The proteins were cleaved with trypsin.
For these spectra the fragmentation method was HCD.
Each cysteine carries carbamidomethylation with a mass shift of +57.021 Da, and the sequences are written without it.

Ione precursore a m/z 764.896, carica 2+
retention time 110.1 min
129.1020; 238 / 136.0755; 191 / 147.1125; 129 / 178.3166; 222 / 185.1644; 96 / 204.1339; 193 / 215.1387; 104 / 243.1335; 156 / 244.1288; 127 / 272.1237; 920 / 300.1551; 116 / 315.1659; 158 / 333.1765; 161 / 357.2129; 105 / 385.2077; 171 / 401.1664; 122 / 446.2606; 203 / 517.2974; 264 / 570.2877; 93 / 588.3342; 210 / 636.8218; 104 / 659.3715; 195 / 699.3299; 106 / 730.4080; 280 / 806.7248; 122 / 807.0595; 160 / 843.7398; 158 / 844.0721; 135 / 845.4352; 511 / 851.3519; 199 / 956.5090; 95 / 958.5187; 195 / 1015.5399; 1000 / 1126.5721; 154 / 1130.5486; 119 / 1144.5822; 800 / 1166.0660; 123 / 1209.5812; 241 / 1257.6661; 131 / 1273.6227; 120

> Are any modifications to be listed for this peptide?
None to report.

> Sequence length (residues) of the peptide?
16 residues in total.

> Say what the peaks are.
* 147.1125 = y1
* 204.1339 = y2
* 333.1765 = y3
* 446.2606 = y4
* 517.2974 = y5
* 588.3342 = y6
* 659.3715 = y7
* 730.4080 = y8
* 845.4352 = y9
* 958.5187 = y10
* 1015.5399 = y11
* 1144.5822 = y12
* 1257.6661 = y13
* 272.1237 = b3
* 385.2077 = b4
* 129.1020 = y1-18
* 315.1659 = y3-18
* 1126.5721 = y12-18
* 244.1288 = a3
* 357.2129 = a4
* 215.1387 = int. IE-28
* 243.1335 = int. IE
* 300.1551 = int. IEG

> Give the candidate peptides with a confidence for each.
GDVIEGLDAAAALEGK (99%)

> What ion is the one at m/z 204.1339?
m/z 204.1339: y2, the last 2 residues (GK), charge 1+.